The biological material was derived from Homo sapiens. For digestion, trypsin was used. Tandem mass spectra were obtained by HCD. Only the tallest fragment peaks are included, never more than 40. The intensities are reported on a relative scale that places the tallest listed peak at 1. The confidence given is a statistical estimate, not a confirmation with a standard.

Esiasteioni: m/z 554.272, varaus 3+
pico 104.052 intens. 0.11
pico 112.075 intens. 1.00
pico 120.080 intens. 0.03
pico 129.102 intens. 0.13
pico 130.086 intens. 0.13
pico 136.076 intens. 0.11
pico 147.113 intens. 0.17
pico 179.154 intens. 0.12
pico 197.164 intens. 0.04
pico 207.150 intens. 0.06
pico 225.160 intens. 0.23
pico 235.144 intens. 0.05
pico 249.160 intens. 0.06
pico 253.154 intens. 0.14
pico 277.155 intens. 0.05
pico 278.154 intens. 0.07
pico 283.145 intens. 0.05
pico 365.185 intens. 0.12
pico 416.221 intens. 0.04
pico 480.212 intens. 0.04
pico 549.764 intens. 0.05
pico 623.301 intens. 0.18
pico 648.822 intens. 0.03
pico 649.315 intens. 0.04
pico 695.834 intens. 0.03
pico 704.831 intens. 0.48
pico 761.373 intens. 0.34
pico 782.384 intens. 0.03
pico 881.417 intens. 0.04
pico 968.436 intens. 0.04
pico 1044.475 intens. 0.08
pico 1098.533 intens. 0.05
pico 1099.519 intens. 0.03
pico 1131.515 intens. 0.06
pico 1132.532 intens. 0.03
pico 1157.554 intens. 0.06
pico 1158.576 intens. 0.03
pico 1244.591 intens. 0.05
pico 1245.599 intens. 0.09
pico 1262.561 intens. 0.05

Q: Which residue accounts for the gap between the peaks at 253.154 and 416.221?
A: They sit 163.067 apart, and that matches tyrosine (Y) (residue mass 163.063).

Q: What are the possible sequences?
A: {"[Acetyl]-PLYFADRLYDSMK": "99%"}

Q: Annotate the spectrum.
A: 147.113 -> y1, 278.154 -> y2, 365.185 -> y3, 480.212 -> y4, 1098.533 -> y9, 549.764 -> y9++, 1245.599 -> y10, 623.301 -> y10++, 704.831 -> y11++, 761.373 -> y12++, 253.154 -> b2, 416.221 -> b3, 648.822 -> b10++, 129.102 -> y1-H2O, 130.086 -> y1-NH3, 695.834 -> y11-H2O++, 235.144 -> b2-H2O, 112.075 -> a1, 225.160 -> a2, 249.160 -> LY-CO internal, 277.155 -> LY internal, 104.052 -> M immonium, 120.080 -> F immonium, 136.076 -> Y immonium

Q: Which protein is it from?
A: Annexin A2 (ANXA2, P07355), residues 267 to 279.

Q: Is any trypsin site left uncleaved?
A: It contains 1, located after R7.

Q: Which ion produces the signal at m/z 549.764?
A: The ion y9++ accounts for m/z 549.764: the last 9 residues (ADRLYDSMK), charge 2+.